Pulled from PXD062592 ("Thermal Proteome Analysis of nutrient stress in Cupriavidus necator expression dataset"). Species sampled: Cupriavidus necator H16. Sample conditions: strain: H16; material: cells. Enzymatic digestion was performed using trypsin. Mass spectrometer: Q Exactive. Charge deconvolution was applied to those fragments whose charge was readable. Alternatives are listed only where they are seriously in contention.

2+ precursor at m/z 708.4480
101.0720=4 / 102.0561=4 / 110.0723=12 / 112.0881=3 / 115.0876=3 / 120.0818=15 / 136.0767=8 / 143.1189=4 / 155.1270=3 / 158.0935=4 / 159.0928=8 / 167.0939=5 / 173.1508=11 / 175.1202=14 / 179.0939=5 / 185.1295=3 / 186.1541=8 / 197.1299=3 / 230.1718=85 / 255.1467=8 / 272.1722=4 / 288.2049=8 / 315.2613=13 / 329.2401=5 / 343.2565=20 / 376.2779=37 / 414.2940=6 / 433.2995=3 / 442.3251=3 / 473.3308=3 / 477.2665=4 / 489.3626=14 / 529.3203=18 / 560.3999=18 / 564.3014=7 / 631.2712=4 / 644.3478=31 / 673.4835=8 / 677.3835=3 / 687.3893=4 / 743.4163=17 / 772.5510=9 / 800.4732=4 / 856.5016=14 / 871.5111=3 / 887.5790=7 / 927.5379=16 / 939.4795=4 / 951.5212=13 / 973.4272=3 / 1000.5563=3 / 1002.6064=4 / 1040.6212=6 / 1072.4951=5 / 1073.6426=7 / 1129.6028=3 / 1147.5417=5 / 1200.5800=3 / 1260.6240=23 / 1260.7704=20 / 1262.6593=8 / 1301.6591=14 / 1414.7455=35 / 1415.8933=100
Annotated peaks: [(376.2779, "y1+"), (489.3626, "y2+"), (560.3999, "y3+"), (673.4835, "y4+"), (772.5510, "y5+"), (887.5790, "y6+"), (1002.6064, "y7+"), (1073.6426, "y8+"), (343.2565, "b1+"), (414.2940, "b2+"), (529.3203, "b3+"), (644.3478, "b4+"), (743.4163, "b5+"), (856.5016, "b6+"), (927.5379, "b7+"), (1040.6212, "b8+"), (315.2613, "a1+"), (1415.8933, "precursor+"), (230.1718, "whole tag")]
First choice: [TMT6plex]-LADDVIAIK[TMT6plex]
Probability correct: 99%
Chemical formula: C59[13C]8H116N12[15N]2O18
Calculated mass: 1414.8801 Da
Precursor mass error: +0.9 ppm
Share of listed intensity explained: 57%
Bonds covered: 8 of 8
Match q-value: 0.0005
Protein match: 2-Polyprenylphenol hydroxylase (H16_A3024, Q0K7C2)
Residues: 113-121
Species: Cupriavidus necator
Order not shown by the fragments: none